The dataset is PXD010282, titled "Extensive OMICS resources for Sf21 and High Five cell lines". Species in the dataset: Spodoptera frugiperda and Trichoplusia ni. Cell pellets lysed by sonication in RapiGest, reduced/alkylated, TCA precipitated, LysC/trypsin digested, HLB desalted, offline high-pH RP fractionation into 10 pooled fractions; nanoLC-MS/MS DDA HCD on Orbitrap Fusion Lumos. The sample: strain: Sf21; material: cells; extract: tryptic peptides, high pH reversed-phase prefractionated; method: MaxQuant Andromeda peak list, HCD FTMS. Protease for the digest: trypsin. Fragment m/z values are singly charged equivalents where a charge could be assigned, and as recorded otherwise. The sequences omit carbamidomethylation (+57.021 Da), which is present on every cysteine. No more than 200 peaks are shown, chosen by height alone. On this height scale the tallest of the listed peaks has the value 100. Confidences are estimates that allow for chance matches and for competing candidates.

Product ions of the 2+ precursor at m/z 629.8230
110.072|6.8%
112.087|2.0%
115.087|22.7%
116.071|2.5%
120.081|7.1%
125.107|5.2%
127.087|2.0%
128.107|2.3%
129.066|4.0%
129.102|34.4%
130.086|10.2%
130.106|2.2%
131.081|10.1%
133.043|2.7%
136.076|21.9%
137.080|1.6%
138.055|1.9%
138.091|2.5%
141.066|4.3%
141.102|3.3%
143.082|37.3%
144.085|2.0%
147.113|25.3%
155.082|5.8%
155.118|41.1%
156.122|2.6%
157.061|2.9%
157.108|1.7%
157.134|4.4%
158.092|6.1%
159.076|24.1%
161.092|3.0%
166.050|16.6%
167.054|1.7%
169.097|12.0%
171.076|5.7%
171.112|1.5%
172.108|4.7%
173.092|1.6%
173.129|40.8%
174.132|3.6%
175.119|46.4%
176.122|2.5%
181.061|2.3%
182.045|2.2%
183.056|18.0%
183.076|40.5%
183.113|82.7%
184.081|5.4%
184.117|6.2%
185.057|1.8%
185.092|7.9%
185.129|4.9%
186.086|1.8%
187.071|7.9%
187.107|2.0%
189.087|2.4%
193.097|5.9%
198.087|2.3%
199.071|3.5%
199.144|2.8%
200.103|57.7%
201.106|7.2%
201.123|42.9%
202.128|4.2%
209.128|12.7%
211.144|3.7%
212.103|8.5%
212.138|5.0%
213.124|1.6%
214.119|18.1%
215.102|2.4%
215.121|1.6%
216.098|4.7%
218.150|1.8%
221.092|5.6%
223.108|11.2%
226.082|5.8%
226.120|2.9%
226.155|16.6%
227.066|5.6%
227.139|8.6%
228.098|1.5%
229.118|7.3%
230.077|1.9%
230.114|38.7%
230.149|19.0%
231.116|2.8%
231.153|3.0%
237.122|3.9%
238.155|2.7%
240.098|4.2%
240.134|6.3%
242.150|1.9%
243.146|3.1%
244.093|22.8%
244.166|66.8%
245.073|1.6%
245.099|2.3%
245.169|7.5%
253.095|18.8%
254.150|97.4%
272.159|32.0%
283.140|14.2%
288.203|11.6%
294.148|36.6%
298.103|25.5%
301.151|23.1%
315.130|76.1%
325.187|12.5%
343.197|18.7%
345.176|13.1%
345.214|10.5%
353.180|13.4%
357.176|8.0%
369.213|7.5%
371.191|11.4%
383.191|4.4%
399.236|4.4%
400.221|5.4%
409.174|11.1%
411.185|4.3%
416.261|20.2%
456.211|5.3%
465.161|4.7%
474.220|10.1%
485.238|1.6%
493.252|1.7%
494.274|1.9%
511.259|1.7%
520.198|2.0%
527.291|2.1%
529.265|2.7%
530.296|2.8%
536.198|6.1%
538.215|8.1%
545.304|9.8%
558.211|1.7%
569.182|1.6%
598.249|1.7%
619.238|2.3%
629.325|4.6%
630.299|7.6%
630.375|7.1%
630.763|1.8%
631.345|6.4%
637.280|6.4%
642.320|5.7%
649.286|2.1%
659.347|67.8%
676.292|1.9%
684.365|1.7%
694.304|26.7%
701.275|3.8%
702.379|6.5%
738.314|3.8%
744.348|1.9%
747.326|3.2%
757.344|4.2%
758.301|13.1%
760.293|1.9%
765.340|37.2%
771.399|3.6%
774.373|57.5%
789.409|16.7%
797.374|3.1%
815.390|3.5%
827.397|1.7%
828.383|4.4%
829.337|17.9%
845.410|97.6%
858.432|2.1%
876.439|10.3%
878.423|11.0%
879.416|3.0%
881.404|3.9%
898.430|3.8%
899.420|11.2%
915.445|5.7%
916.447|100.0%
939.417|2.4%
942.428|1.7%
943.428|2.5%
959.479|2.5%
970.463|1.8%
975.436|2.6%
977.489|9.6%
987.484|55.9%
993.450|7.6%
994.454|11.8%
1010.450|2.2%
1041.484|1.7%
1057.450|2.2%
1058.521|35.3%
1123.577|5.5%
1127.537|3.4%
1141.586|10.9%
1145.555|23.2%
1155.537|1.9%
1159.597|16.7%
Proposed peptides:
* LSAAAADNEQLR	confident, 99%
Modified residues: none
Elemental formula: C51H87N17O20
Theoretical neutral mass: 1257.6313 Da
Precursor mass error: +0.1 ppm
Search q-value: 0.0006
Source protein: SFRICE_019526 (LOC118268857, A0A2H1VDG5)
Position in protein: 532-543
Taxon: Spodoptera frugiperda
Neutral mass: 1257.631 Da
Peak annotations: 112.087 R-NH3 immonium, 115.087 int(AA-CO), 131.081 int(SA-CO), 141.066 int(SA-H2O), 143.082 int(AA), 144.085 int(AA) isotope, 157.108 y1-H2O, 158.092 y1-NH3, 159.076 int(SA), 173.129 a2, 174.132 a2 isotope, 175.119 y1, 176.122 y1 isotope, 183.113 b2-H2O, 184.117 b2-H2O isotope, 187.071 int(AD), 201.123 b2, 202.128 b2 isotope, 212.103 int(SAA-H2O), 214.119 int(AAA), 215.121 int(AAA) isotope, 216.098 int(NE-CO), 226.082 int(NE-H2O), 230.077 int(DN), 230.114 int(SAA), 231.116 int(SAA) isotope, 242.150 int(QL), 244.093 int(NE), 244.166 a3, 245.099 int(NE) isotope, 245.169 a3 isotope, 254.150 b3-H2O, 272.159 b3, 288.203 y2, 301.151 int(SAAA), 325.187 b4-H2O, 343.197 b4, 353.180 int(EQL-H2O), 371.191 int(EQL), 399.236 y3-NH3, 416.261 y3, 485.238 y9-H2O^2, 527.291 y4-H2O, 545.304 y4, 642.320 y5-NH3, 659.347 y5, 757.344 y6-NH3, 774.373 y6, 827.397 y7-H2O, 828.383 y7-NH3, 845.410 y7, 898.430 y8-H2O, 899.420 y8-NH3, 916.447 y8, 970.463 y9-NH3, 987.484 y9, 1058.521 y10, 1127.537 y11-H2O, 1145.555 y11